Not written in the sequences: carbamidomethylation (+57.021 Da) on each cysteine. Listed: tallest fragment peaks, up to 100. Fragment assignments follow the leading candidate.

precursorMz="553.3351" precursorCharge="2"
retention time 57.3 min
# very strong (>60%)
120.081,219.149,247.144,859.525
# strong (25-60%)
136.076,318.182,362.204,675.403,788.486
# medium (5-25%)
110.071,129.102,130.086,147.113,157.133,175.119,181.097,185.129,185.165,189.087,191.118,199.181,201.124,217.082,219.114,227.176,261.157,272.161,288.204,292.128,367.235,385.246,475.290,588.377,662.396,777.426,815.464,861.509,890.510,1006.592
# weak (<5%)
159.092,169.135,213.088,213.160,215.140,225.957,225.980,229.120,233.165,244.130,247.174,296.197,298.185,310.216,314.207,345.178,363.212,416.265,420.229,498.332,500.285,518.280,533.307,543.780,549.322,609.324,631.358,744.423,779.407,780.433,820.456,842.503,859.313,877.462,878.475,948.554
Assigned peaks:
* 147.113 = y1 +K
* 261.157 = y2 +N
* 362.204 = y3 +T
* 475.290 = y4 +I
* 588.377 = y5 +L
* 675.403 = y6 +S
* 788.486 = y7 +L
* 859.525 = y8 +A
* 1006.592 = y9 +F
* 247.144 = b2 +VF
* 318.182 = b3 +A
* 129.102 = y1-H2O
* 130.086 = y1-NH3
* 244.130 = y2-NH3
* 345.178 = y3-NH3
* 842.503 = y8-NH3
* 500.285 = b5-H2O
* 219.149 = a2
* 157.133 = internal AL-CO
* 185.129 = internal AL
* 191.118 = internal FA-CO
* 199.181 = internal LI-CO
* 201.124 = internal LS
* 215.140 = internal IT
* 219.114 = internal FA
* 227.176 = internal LI
* 272.161 = internal ALS
* 296.197 = internal LSL-H2O
* 314.207 = internal LSL
* 385.246 = internal ALSL
* 120.081 = Imm-F
Assignment: VFALSLITNK
Estimated confidence: high, 99%
Elemental formula: C52H88N12O14; Monoisotopic mass: 1104.6543 Da; Precursor mass error: +1.2 ppm; Matched intensity: 74%; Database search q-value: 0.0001; Observed mass: 1104.656 Da

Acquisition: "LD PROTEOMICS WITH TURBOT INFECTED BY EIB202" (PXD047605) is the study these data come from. Sample organism: Scophthalmus maximus. Experimental condition: material: liver lipid droplets; time: 48 hours post-injection; treatment: PBS injection (control). Enzyme: trypsin. The instrument in this experiment was Q Exactive HF; ions were fragmented by HCD.